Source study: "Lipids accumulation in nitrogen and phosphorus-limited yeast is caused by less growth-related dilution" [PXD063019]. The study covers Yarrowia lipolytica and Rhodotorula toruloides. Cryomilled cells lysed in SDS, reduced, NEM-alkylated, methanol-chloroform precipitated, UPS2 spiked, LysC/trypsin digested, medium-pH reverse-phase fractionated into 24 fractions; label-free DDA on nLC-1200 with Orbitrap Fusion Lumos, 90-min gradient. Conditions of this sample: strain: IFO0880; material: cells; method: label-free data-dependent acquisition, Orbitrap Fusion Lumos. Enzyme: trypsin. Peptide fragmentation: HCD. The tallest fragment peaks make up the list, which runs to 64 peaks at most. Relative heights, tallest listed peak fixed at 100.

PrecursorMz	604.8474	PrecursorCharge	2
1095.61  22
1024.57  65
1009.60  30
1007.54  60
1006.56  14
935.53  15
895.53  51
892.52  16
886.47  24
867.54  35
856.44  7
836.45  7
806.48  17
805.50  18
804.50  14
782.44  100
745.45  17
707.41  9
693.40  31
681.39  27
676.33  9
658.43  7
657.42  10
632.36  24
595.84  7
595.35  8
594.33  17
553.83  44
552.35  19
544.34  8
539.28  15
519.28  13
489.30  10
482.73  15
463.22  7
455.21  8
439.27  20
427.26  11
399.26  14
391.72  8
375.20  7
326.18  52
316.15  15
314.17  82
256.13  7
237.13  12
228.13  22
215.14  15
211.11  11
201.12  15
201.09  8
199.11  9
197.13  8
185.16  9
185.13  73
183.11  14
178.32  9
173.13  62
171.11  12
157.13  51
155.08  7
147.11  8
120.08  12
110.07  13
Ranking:
1. LAEITELIHVA (0.99)
PTMs: none
Molecular formula: C55H93N13O17
Precursor mass error: -0.8 ppm
Backbone bonds with an ion: 8 of 10
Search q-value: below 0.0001
Stretches of unproven order: H9-A11
Peak labels: {"326.18": "y3", "439.27": "y4", "552.35": "y5", "681.39": "y6", "782.44": "y7", "391.72": "y7++", "895.53": "y8", "1024.57": "y9", "1095.61": "y10", "185.13": "b2", "314.17": "b3", "427.26": "b4", "171.11": "y2-H2O", "1006.56": "y9-H2O", "157.13": "a2", "399.26": "a4", "595.84": "precursor-H2O++", "197.13": "int(IT-H2O)", "201.09": "int(AE)", "215.14": "int(IT)", "237.13": "int(HV)", "110.07": "Imm-H"}